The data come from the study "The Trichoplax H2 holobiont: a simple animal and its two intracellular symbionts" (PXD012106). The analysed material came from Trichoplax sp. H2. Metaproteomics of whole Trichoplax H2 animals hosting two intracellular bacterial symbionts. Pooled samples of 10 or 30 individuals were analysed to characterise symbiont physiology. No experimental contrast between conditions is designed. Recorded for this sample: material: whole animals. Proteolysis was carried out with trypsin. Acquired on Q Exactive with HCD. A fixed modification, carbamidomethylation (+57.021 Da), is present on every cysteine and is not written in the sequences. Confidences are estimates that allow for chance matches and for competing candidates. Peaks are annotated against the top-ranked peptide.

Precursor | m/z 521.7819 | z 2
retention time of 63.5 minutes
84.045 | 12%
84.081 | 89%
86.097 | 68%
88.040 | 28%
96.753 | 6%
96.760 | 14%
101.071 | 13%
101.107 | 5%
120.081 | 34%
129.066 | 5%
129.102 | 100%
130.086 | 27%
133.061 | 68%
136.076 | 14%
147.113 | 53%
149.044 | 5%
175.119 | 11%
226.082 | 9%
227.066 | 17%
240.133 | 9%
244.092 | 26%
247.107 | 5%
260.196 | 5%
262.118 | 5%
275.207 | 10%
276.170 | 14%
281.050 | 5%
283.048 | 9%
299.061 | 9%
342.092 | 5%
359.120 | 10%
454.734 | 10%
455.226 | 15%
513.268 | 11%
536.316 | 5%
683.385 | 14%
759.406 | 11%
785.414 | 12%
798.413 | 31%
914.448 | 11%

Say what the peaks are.
147.11 y1+ +K, 260.20 y2+ +I, 785.41 y6+, 914.45 y7+ +E, 129.10 y1-H2O+, 130.09 y1-NH3+, 240.13 b2-H2O+, 101.11 a1+, 513.27 p-NH3++, 84.05 E-H2O immonium, 84.08 K-NH3 immonium, 86.10 L/I immonium, 101.07 Q immonium, 120.08 F immonium, 136.08 Y immonium

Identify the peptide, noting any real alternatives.
  KEFQSYIK (prob. 0.98)

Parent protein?
TCTP domain-containing protein (TRIADDRAFT_36985, B3RLY3, Trichoplax adhaerens), residues 83 to 90.